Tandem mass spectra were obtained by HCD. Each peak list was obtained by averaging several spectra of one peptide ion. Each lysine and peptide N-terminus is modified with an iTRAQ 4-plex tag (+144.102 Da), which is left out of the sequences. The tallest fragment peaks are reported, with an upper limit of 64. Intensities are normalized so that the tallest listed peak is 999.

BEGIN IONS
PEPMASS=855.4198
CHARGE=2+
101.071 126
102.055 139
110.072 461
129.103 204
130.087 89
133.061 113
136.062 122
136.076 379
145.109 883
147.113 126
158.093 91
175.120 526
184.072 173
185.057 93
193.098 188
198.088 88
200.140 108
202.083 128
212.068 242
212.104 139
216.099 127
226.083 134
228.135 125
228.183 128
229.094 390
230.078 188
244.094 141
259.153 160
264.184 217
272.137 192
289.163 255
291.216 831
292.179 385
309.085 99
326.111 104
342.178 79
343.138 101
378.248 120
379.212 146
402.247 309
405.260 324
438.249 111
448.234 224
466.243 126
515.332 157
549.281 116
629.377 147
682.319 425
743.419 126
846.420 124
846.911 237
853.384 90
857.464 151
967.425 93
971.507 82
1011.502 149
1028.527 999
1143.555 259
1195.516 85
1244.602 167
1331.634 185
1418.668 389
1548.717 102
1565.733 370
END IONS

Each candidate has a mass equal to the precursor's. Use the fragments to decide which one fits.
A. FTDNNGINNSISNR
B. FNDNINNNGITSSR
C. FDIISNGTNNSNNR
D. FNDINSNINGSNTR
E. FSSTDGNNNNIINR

E fits best. How many b and y ions does each candidate match? 4 for A, 3 for B, 4 for C, 3 for D and 20 for E.

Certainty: 0.99
Identified fragments:
175.12	y1
289.16	y2
402.25	y3
515.33	y4
629.38	y5
743.42	y6
857.46	y7
971.51	y8
1028.53	y9
1143.56	y10
1244.60	y11
1331.63	y12
1418.67	y13
292.18	b1
379.21	b2
466.24	b3
682.32	b5
853.38	b7
967.43	b8
1195.52	b10
158.09	y1-NH3
272.14	y2-NH3
1011.50	y9-NH3
448.23	b3-H2O
549.28	b4-H2O
264.18	a1
438.25	a3
846.42	p-H2O++
846.91	p-NH3++
200.14	internal-NI-CO
228.14	internal-NI
229.09	internal-NN
342.18	internal-NNI
343.14	internal-NNN
145.11	cleaved tag